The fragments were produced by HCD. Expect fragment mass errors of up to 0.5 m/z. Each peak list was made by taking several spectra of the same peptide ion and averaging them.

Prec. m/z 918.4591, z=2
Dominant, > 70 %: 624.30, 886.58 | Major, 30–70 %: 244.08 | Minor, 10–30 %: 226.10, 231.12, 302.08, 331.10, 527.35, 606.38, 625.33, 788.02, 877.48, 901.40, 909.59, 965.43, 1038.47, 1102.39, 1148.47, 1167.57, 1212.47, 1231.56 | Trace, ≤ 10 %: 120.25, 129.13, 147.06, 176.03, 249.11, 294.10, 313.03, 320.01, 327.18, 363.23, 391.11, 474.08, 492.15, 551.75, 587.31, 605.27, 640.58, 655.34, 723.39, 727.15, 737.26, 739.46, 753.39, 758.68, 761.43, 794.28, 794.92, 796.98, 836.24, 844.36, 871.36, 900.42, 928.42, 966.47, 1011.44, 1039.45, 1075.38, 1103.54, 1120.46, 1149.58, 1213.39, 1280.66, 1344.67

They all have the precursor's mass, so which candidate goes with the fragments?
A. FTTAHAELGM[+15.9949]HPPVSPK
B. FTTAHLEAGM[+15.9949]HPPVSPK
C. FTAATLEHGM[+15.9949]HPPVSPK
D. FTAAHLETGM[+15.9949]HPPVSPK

C, peptide FTAATLEHGM[+15.9949]HPPVSPK.

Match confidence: 99%
Assignments: 147.06 y1, 244.08 y2, 331.10 y3, 527.35 y5, 624.30 y6, 761.43 y7, 965.43 y9, 1102.39 y10, 551.75 y10++, 1231.56 y11, 1344.67 y12, 723.39 y13++, 758.68 y14++, 794.28 y15++, 249.11 b2, 320.01 b3, 391.11 b4, 492.15 b5, 605.27 b6, 871.36 b8, 928.42 b9, 1075.38 b10, 1212.47 b11, 655.34 b12++, 753.39 b14++, 796.98 b15++, 129.13 y1-H2O, 226.10 y2-H2O, 313.03 y3-H2O, 606.38 y6-H2O, 231.12 b2-H2O, 302.08 b3-H2O, 474.08 b5-H2O, 587.31 b6-H2O, 363.23 a4, 900.42 a9, 909.59 parent-H2O++, 625.33 y6 iso1, 966.47 y9 iso1, 1103.54 y10 iso1, 1213.39 b11 iso1